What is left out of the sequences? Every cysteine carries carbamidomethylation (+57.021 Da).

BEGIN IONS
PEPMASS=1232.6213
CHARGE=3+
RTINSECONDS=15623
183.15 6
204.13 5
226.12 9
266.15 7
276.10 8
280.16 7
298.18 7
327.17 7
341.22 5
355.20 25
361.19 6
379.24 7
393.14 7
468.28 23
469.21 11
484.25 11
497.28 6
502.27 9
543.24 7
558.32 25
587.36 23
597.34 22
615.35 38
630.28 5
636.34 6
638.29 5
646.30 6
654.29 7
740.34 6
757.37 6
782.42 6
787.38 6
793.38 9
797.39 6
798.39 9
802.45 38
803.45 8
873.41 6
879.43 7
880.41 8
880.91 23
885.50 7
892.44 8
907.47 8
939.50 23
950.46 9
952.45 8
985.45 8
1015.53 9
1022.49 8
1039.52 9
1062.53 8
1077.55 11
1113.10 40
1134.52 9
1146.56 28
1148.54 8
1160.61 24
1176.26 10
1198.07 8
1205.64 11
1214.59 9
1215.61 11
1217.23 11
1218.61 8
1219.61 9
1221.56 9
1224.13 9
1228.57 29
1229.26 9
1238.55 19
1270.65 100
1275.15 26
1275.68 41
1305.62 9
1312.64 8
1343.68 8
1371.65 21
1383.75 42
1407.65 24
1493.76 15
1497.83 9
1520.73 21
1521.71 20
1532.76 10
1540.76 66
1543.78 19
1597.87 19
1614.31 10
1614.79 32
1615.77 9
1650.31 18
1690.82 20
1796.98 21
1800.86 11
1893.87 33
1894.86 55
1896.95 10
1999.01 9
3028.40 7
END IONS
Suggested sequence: LPSVAFPTAMMPQQDGQVAQTILPAYHPFPASVGK as its M+1 isotope
Est. probability: 80%
Labelled peaks: [(1270.65, "y12"), (1540.76, "y29++"), (1383.75, "y13"), (802.45, "y8"), (615.35, "b6"), (1146.56, "b11"), (1275.15, "y24++"), (355.20, "int. PSVA"), (558.32, "y6"), (939.50, "y9"), (587.36, "a6"), (468.28, "b5"), (597.34, "b6-H2O"), (1796.98, "y17"), (1690.82, "y32-NH3++"), (1597.87, "y15"), (469.21, "int. PQQD"), (1614.31, "y30++"), (1015.53, "b10"), (502.27, "int. PSVAF"), (379.24, "b4-H2O"), (280.16, "b3-H2O"), (298.18, "b3"), (183.15, "a2"), (204.13, "y2")]

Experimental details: The sample material stems from Homo sapiens. The sample: material: cell lysate tryptic digest; method: 1D RP UHPLC-MS/MS, 360 min gradient. Digested with trypsin. The experiment used HCD for fragmentation.